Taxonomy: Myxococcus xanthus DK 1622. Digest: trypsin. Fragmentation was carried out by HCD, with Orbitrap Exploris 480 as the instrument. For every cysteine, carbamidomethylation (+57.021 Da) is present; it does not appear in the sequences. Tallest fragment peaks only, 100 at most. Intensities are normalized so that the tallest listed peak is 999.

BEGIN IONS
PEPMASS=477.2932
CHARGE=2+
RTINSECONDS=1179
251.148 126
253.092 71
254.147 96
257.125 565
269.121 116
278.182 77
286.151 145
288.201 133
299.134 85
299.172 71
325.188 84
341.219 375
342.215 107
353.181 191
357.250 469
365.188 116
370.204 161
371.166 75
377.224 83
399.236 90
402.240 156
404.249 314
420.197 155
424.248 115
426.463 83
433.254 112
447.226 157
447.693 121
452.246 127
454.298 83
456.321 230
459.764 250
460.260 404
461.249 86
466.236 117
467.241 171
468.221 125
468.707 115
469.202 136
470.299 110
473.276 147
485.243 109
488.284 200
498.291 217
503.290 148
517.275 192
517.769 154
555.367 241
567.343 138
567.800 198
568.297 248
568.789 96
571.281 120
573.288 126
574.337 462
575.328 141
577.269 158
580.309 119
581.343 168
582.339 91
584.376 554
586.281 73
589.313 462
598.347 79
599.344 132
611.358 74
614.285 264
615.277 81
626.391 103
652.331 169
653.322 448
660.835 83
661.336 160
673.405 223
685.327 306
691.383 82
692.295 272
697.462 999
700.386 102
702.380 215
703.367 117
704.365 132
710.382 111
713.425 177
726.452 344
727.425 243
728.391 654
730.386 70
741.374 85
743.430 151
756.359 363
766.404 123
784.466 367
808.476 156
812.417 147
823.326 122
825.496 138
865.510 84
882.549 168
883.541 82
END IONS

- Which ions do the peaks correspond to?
  y3 +LPK at 357.250; y4 +V at 456.321; y5 +Q at 584.376; y6 +L at 697.462; y8 +GQ at 882.549; b3 +AGQ at 257.125; b4 +L at 370.204; y5-NH3 at 567.343; y8-NH3 at 865.510; y8-NH3++ at 433.254; b4-NH3 at 353.181; b6-NH3 at 580.309; a4 at 342.215; internal GQL at 299.172; internal LQV at 341.219

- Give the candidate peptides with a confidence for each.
  AGQLQVLPK (confidence 99%)

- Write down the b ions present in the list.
  b3 and b4.